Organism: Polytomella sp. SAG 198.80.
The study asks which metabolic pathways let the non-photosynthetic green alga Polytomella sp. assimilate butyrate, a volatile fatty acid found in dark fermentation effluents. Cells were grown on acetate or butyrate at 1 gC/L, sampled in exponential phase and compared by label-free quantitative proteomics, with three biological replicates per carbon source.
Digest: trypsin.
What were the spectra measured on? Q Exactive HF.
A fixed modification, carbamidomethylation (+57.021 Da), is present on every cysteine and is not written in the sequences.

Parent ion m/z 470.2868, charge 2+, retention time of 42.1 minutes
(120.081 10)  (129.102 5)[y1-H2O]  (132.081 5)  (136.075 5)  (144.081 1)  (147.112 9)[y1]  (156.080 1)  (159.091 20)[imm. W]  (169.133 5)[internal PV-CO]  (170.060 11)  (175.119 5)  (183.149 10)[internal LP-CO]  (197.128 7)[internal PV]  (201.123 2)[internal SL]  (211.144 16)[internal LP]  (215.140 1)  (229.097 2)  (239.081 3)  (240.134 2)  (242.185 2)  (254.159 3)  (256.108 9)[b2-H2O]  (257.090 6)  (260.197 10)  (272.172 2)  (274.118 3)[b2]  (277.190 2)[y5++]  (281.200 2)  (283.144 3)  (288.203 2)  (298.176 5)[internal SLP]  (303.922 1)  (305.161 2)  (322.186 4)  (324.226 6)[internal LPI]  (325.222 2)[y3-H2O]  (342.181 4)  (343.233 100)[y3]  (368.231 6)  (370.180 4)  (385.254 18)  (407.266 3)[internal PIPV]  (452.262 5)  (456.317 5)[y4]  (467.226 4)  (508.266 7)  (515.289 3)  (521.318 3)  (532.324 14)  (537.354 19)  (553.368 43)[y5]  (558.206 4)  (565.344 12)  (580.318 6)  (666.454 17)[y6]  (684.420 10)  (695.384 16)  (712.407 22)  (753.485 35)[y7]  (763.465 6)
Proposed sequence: WSLPIPVK
P(correct): 99%
Calculated monoisotopic mass: 938.5589 Da; Intensity explained: 56%; Backbone bonds with an ion: 6 of 7; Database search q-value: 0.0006; Precursor neutral mass: 938.559 Da; Order taken from the database: P6-V7
Probably mixed in: PRPTIFYFPLR [z=3] - y1 at 175.119 | b2 at 254.159 | y2 at 288.203 | y3 at 385.254 | b4 at 452.262 | y4 at 532.324 | b5 at 565.344 | y5 at 695.384 | b6 at 712.407